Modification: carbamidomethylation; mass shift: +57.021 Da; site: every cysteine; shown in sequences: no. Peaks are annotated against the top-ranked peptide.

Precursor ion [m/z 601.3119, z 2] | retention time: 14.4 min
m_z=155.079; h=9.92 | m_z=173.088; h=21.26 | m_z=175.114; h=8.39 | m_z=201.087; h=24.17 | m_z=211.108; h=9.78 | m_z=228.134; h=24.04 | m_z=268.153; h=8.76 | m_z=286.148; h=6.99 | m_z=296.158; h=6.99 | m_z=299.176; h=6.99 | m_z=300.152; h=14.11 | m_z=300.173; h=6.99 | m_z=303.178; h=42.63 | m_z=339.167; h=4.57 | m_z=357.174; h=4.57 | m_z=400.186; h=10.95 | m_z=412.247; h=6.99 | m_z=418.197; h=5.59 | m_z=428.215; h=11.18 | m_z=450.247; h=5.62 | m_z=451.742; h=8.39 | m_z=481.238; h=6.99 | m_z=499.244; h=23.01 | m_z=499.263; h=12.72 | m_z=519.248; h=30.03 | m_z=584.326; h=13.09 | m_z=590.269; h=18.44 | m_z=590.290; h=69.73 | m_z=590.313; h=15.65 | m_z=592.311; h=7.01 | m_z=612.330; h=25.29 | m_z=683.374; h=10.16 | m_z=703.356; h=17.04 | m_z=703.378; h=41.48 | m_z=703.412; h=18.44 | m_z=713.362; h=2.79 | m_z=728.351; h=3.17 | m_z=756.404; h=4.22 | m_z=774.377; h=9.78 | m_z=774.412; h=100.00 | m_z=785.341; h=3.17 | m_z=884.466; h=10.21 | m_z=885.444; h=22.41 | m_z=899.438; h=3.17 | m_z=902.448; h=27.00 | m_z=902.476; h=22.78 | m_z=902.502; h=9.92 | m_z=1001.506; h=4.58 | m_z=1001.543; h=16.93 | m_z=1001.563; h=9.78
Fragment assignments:
303.178	y(3) +GAR
418.197	y(4) +D
519.248	y(5) +T
590.290	y(6) +A
703.378	y(7) +I
774.412	y(8) +A
902.476	y(9) +Q
451.742	y(9)^2
1001.543	y(10) +V
201.087	b(2) +AE
300.152	b(3) +V
428.215	b(4) +Q
499.244	b(5) +A
612.330	b(6) +I
683.374	b(7) +A
899.438	b(9) +TD
286.148	y(3)-NH3
400.186	y(4)-H2O
756.404	y(8)-H2O
884.466	y(9)-H2O
885.444	y(9)-NH3
481.238	b(5)-H2O
592.311	p-H2O^2
228.134	internal-VQ
Top candidate: AEVQAIATDGAR
Match probability: 0.99
Mods: none | Molecular formula: C49H84N16O19 | Precursor mass error: -0.5 ppm | Matched intensity: 67% | Bond coverage: 8 of 11 | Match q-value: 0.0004 | Order not fixed by the main ion series: A1-E2, G10-R12

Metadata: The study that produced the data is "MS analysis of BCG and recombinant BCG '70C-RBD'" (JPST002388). The proteins had been digested by trypsin. Spectrometer: TripleTOF 5600.